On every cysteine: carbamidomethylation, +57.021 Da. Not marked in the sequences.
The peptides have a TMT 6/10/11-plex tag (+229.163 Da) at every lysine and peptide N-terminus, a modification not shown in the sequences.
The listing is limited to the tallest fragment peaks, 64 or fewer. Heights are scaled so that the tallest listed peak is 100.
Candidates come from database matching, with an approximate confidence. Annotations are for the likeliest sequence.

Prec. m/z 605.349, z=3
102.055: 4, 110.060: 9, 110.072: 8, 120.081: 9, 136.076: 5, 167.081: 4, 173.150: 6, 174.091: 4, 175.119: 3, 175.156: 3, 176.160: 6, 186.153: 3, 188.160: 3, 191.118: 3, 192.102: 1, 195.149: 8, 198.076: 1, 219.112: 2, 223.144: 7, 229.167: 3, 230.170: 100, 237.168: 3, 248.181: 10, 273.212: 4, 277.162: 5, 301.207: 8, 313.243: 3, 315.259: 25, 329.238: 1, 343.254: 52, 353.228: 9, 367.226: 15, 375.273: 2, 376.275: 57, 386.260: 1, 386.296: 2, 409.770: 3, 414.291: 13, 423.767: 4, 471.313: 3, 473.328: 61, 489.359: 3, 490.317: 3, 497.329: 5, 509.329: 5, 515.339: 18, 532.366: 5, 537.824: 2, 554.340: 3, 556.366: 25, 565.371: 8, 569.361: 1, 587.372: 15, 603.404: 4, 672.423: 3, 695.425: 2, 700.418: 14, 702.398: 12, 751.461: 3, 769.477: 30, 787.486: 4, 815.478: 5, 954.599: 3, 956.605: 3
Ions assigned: none made
What it could be: unknown

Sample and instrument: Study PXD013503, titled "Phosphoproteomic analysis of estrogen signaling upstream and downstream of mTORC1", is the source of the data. Sample origin: Homo sapiens. Cells digested with trypsin, TMT-labelled, phosphopeptide-enriched and fractionated; LC-MS/MS on a Q Exactive. Recorded for this sample: strain: MCF-7; material: cells; mixed conditions: estrogen; estrogen plus rapamycin. Run on Q Exactive.